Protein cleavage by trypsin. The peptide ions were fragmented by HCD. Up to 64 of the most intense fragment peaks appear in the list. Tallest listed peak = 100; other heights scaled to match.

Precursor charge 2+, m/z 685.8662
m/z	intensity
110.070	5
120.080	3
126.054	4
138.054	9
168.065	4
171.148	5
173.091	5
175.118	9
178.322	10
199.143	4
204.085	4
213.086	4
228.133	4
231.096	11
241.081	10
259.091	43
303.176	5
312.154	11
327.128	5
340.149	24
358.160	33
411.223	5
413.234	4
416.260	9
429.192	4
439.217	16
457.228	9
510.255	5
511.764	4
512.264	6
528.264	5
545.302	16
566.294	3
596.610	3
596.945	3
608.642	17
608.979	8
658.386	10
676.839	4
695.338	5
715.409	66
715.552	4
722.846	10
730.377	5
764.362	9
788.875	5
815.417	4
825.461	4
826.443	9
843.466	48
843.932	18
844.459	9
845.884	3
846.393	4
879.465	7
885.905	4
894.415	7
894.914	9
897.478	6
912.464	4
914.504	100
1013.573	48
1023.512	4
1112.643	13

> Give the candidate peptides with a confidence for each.
EEVVAQGIELQR (prob. 99%)

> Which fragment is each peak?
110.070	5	?
120.080	3	?
126.054	4	?
138.054	9	?
168.065	4	?
171.148	5	int VV-CO
173.091	5	?
175.118	9	y1+
178.322	10	?
199.143	4	int VV
204.085	4	?
213.086	4	?
228.133	4	?
231.096	11	a2+
241.081	10	b2-H2O+
259.091	43	b2+
303.176	5	y2+
312.154	11	?
327.128	5	?
340.149	24	b3-H2O+
358.160	33	b3+
411.223	5	?
413.234	4	y7-H2O++
416.260	9	y3+
429.192	4	?
439.217	16	b4-H2O+
457.228	9	b4+
510.255	5	b5-H2O+
511.764	4	?
512.264	6	?
528.264	5	b5+
545.302	16	y4+
566.294	3	?
596.610	3	?
596.945	3	?
608.642	17	?
608.979	8	?
658.386	10	y5+
676.839	4	?
695.338	5	b7-H2O+
715.409	66	y6+
715.552	4	?
722.846	10	?
730.377	5	?
764.362	9	?
788.875	5	?
815.417	4	?
825.461	4	y7-H2O+
826.443	9	?
843.466	48	y7+
843.932	18	?
844.459	9	?
845.884	3	?
846.393	4	?
879.465	7	?
885.905	4	?
894.415	7	?
894.914	9	?
897.478	6	y8-NH3+
912.464	4	?
914.504	100	y8+
1013.573	48	y9+
1023.512	4	?
1112.643	13	y10+

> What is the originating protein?
MICOS complex subunit MIC60 (RHTO0S_03e08108g, A0A061AL73, Rhodotorula toruloides), residues 466 to 477; number of other genes with the same peptide: 3.